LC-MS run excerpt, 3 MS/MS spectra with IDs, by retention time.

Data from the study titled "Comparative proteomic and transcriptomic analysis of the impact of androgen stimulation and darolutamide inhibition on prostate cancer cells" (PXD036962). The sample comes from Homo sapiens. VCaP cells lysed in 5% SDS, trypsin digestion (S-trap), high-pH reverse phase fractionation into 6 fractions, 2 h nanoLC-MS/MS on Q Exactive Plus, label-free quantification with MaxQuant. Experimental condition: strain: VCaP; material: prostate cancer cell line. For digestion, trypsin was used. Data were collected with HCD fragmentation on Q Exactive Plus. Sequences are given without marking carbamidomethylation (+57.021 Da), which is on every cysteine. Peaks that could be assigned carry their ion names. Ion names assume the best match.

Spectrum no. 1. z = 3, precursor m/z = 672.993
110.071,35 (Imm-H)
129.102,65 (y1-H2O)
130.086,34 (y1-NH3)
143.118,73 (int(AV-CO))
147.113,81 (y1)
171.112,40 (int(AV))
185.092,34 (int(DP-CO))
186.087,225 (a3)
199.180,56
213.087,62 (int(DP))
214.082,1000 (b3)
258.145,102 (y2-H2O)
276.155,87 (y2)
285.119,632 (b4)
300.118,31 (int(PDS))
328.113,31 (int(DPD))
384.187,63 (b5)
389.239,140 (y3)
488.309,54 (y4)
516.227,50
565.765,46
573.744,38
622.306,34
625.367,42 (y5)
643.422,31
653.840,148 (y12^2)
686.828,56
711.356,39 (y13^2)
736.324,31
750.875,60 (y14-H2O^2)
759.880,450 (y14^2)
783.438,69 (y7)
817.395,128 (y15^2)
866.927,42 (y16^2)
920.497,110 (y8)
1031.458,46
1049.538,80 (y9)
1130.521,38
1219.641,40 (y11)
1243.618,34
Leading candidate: (fo)-GGAAVDPDSGLEHSAHVLEK
Probability: 90%

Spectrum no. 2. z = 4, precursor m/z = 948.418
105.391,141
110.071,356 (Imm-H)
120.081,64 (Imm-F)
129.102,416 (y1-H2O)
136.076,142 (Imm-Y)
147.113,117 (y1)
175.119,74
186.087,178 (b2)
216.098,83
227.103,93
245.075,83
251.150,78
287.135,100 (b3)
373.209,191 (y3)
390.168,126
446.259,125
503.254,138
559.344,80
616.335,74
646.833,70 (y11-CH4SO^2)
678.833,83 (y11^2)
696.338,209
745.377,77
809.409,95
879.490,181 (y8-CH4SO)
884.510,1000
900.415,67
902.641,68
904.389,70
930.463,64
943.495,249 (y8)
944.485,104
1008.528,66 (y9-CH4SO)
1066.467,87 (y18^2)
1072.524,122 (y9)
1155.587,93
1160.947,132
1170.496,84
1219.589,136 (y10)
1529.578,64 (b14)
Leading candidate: ANTSGDFEKDDDAYKTEDSDDIHFEPVVQM(ox)PEK with an M+2 precursor
Probability: 90%

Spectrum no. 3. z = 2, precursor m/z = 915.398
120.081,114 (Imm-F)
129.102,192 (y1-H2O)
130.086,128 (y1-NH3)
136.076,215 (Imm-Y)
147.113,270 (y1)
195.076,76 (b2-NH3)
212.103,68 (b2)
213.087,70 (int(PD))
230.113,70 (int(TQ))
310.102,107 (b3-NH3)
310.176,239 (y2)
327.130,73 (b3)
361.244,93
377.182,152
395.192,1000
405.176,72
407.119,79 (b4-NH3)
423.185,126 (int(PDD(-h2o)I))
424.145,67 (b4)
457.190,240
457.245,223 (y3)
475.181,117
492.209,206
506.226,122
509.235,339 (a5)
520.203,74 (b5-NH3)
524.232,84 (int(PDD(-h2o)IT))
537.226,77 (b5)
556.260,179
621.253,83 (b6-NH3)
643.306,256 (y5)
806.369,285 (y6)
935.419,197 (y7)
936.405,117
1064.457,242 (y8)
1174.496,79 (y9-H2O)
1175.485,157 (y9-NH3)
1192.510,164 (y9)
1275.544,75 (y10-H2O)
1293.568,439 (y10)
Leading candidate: NPDD(-h2o)ITQEEYGEFYK
Probability: 90%